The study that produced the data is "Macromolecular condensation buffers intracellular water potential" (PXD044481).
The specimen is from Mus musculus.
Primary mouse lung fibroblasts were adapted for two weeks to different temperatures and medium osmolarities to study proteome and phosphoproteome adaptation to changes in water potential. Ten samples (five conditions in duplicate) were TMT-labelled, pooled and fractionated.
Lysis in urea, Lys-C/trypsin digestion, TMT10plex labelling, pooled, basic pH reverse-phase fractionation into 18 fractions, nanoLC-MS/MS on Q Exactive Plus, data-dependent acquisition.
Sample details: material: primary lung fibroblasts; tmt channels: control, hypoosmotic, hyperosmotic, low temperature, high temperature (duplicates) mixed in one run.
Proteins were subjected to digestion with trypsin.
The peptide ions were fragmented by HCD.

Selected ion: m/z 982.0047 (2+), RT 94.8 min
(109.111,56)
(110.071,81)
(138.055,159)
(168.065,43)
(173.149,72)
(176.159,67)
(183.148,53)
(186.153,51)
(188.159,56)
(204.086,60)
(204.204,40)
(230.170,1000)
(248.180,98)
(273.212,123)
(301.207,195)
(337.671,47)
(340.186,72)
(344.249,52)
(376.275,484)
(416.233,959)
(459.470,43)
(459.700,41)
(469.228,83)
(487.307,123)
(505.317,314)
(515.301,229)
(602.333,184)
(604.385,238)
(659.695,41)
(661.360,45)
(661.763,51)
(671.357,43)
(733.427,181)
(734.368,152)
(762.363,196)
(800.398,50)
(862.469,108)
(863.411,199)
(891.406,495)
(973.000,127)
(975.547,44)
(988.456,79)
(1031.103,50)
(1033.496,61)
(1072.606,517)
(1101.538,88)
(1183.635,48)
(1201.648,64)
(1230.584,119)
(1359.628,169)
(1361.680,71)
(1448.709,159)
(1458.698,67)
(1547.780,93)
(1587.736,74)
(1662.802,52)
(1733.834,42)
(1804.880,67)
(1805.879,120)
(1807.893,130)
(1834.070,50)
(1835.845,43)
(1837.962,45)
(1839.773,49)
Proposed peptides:
- [TMT6plex]-ADVSC[Carbamidomethyl]EPLEEVEK[TMT6plex], almost certain, 99%
Modified residues: a TMT 6/10/11-plex tag on the N-terminus, carbamidomethylation on C5 and a TMT 6/10/11-plex tag on K13; Chemical formula: C78[13C]8H141N17[15N]2O30S; Intensity explained: 79%; Backbone bonds with an ion: 12 of 12; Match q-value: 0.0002; Measured neutral mass: 1961.995 Da; Residues whose order the peaks leave open: none
Ions assigned:
- tag ion, 230.170
- b2, 416.233
- y7, 1072.606
- b6, 891.406
- y1, 376.275
- y2, 505.317
- y3, 604.385
- b3, 515.301
- a6, 863.411
- b5, 762.363
- b1, 301.207
- b4, 602.333
- y4, 733.427
- b10, 1359.628
- y10, 1448.709
- a5, 734.368
- parent-H2O²⁺, 973.000
- a1, 273.212
- a3, 487.307
- b9, 1230.584
- y5, 862.469
- y11, 1547.780
- b8, 1101.538
- int. EPLE, 469.228
- b7, 988.456
- b12, 1587.736
- int. EPL, 340.186
- y9, 1361.680
- b11, 1458.698
- y8, 1201.648
- y12, 1662.802
- y8-H2O, 1183.635
- y6, 975.547